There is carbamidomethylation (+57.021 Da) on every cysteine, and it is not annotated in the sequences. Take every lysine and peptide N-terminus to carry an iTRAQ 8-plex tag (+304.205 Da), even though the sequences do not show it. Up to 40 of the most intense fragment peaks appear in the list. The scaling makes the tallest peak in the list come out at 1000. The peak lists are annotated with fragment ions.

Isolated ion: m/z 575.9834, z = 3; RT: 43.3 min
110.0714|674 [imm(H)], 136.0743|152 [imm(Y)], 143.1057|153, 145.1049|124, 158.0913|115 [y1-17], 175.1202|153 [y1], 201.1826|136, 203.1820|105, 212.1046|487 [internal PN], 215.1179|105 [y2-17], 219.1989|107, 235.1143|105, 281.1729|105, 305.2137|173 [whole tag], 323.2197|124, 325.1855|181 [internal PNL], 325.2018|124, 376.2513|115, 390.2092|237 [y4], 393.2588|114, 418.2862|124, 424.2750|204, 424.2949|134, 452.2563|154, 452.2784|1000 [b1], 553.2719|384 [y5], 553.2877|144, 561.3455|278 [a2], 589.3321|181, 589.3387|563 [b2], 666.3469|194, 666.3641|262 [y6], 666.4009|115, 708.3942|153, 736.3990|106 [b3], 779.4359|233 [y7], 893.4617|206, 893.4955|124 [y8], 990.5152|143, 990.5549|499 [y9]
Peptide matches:
  FHFPNLLYASGR	firm
PTMs: only the fixed ones | Explained intensity: 65% | Backbone bonds with an ion: 9 of 11 | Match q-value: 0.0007 | Precursor neutral mass: 1724.928 Da | Order not shown by the fragments: A9-G11

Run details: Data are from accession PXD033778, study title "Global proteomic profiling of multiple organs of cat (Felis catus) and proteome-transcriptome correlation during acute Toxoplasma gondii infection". Species of origin: Felis catus. Experimental condition: time: 7 days post-infection. Cleavage enzyme: trypsin. MS/MS acquired on TripleTOF 5600.